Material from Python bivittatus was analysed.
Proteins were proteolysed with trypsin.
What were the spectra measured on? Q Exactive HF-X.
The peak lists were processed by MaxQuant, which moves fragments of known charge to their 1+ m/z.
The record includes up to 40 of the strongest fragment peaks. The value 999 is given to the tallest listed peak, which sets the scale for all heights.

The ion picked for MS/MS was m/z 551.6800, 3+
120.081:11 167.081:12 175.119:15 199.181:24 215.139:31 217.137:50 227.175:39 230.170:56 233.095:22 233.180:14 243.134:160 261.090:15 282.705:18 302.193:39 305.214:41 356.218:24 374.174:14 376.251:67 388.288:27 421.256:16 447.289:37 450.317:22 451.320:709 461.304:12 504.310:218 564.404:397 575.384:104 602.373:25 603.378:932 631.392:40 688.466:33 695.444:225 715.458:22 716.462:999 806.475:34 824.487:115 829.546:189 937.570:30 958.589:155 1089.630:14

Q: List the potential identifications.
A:
* [TMTpro]-AAGVILEMIK[TMTpro] (very high, 99%)

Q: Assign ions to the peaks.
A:
199.181 int IL-CO
215.139 int LE-CO
227.175 int IL
233.095 int EM-CO
243.134 int LE
261.090 int EM
282.705 y2++
305.214 tag ion
356.218 int ILE
374.174 int LEM
376.251 b1
447.289 b2
451.320 y1
504.310 b3
564.404 y2
575.384 a4
603.378 b4
688.466 a5
695.444 y3
716.462 b5
806.475 y4-H2O
824.487 y4
829.546 b6
937.570 y5
958.589 b7
1089.630 b8

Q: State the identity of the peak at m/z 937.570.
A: The peak at m/z 937.570 is assigned to y5, which represents the last 5 residues (LEMIK), charge 1+.